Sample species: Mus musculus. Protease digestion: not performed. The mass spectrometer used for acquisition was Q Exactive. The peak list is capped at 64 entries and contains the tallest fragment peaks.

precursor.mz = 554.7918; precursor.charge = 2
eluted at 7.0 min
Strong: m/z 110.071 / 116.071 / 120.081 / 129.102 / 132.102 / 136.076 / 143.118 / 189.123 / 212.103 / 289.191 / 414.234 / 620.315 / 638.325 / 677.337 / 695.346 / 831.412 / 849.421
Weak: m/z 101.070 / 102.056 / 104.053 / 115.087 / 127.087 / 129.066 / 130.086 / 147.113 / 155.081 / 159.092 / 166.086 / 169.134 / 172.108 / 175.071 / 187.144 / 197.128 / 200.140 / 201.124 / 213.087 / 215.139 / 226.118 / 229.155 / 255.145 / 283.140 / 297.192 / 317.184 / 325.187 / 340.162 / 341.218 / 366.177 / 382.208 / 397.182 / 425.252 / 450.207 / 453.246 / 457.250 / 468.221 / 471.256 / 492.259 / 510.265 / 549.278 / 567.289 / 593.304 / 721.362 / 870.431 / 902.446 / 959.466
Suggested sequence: AGPGGLGGAGPGAGL
Conf.: 99%
Modified residues: none
Molecular formula: C47H77N15O16
Matched intensity: 53%
Bonds covered: 13 of 14
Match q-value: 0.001
Order taken from the database: A1-G2
Annotated peaks:
a2+ 101.070
internal GP-CO 127.087
b2+ 129.066
y1+ 132.102
internal GP 155.081
y2+ 189.123
internal GPG 212.103
b3+ 226.118
a4+ 255.145
b4+ 283.140
y4+ 317.184
internal PGGL 325.187
b5+ 340.162
internal PGGLG 382.208
y5+ 414.234
a6+ 425.252
b6+ 453.246
y6+ 471.256
b7-H2O+ 492.259
b7+ 510.265
b8-H2O+ 549.278
b8+ 567.289
b9-H2O+ 620.315
b9+ 638.325
b10-H2O+ 677.337
b10+ 695.346
b12-H2O+ 831.412
b12+ 849.421
b13-H2O+ 902.446
b14-H2O+ 959.466